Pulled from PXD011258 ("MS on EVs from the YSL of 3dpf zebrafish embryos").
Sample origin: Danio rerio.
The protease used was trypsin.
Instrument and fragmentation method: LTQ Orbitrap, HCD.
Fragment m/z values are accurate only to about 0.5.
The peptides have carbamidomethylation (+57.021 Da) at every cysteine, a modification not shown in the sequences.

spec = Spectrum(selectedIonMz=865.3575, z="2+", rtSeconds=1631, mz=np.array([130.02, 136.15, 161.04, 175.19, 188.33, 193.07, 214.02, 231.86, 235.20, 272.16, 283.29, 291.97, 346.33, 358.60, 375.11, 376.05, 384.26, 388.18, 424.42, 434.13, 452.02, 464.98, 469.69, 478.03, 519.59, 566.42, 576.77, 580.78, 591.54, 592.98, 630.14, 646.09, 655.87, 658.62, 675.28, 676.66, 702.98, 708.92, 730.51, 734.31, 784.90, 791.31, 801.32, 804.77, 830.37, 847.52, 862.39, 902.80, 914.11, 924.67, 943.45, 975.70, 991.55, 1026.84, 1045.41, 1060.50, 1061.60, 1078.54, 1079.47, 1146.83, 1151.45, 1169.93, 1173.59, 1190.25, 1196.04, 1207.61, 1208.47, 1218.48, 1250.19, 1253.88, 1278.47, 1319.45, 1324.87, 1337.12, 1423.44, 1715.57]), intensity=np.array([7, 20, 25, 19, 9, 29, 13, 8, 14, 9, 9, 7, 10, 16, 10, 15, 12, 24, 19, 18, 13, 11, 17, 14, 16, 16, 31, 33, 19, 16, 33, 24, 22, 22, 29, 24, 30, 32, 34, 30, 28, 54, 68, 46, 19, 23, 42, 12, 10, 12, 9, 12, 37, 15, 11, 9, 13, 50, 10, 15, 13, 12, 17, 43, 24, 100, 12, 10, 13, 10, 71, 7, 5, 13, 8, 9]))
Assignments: 734.31: y7, 791.31: y8, 862.39: y9, 991.55: y10, 1078.54: y11, 1207.61: y12, 1278.47: y13, 231.86: b3, 452.02: b5, 1060.50: y11-H2O, 214.02: b3-H2O, 434.13: b5-H2O, 175.19: y1 or b2, 136.15: immonium Y, 1079.47: y11 isotope, 1208.47: y12 isotope
Call: SSGGYAESEAGEGGAMNR - 0.99
Mods: none
Calculated monoisotopic mass: 1728.7009 Da
Precursor error: -0.3 ppm
Protein: Sorting nexin (snx9b, A0A8M9PBT0)
Taxon: Danio rerio
Neutral mass: 1728.700 Da
Order taken from the database: S1-G3, G4-Y5, E12-R18